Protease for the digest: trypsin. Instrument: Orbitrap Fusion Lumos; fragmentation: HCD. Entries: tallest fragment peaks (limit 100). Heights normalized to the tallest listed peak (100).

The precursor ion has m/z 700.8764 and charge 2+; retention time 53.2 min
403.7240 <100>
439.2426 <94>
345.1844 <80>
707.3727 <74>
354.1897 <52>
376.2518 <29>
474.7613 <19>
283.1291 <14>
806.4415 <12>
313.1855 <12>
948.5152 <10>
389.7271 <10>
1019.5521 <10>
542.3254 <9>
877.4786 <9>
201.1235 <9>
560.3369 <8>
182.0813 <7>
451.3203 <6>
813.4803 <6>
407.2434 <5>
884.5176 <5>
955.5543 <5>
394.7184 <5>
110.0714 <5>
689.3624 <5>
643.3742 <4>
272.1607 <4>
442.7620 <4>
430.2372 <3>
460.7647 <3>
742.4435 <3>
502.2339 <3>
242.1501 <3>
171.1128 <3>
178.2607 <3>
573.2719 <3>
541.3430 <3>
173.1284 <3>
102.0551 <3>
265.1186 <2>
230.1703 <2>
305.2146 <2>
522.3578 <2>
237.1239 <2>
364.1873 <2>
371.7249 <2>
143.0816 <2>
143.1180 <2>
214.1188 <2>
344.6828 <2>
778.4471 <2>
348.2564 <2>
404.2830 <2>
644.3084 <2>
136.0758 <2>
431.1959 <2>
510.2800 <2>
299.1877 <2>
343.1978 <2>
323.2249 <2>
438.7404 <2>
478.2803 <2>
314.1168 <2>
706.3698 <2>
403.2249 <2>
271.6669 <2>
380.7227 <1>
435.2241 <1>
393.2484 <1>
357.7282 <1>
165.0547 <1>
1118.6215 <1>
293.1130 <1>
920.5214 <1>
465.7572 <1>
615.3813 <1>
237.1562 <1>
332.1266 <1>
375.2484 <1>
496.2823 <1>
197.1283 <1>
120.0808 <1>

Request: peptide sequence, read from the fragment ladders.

Neutral mass 1399.738 Da (precursor m/z 700.8764, 2+).

Beginning at a proton (1.007), read the b ions from the N-terminus:
b1 376.2518: +375.2445 = A with the terminal +304.21
b3 560.3369: +184.0851 = tentatively P + S, order unknown
b4 707.3727: +147.0358 = M(+15.99)
b5 806.4415: +99.0688 = V
b6 877.4786: +71.0371 = A
b7 948.5152: +71.0366 = A
b8 1019.5521: +71.0369 = A
b9 1118.6215: +99.0694 = V
The gap from the last b ion to the whole peptide (MH+, less water) is 264.11, which corresponds to tentatively T + Y, order unknown

From these steps alone: (+304.21)-A[184.0851]M(+15.99)VAAAV[264.11].

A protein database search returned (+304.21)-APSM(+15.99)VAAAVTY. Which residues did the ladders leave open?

PS weighs 184.085, for the gap of 184.0851.
TY weighs 264.111, for the gap of 264.11.
Whole peptide: calculated 1399.734 Da, measured 1399.738.

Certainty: 0.99
Interpreted peaks: 136.0758 -> immonium Y; 182.0813 -> y1; 214.1188 -> int. AAA; 242.1501 -> int. VAA; 265.1186 -> y2-18; 272.1607 -> int. AVT; 283.1291 -> y2; 305.2146 -> whole tag; 313.1855 -> int. VAAA; 314.1168 -> int. PSM(+15.99)-18; 332.1266 -> int. PSM(+15.99); 343.1978 -> int. AAVT; 348.2564 -> a1; 364.1873 -> y3-18; 376.2518 -> b1; 431.1959 -> int. PSM(+15.99)V; 435.2241 -> y4-18; 502.2339 -> int. PSM(+15.99)VA; 542.3254 -> b3-18; 560.3369 -> b3; 573.2719 -> int. PSM(+15.99)VAA; 643.3742 -> b4-64; 689.3624 -> b4-18; 707.3727 -> b4; 742.4435 -> b5-64; 778.4471 -> a5; 806.4415 -> b5; 813.4803 -> b6-64; 877.4786 -> b6; 884.5176 -> b7-64; 920.5214 -> a7; 948.5152 -> b7; 955.5543 -> b8-64; 1019.5521 -> b8; 1118.6215 -> b9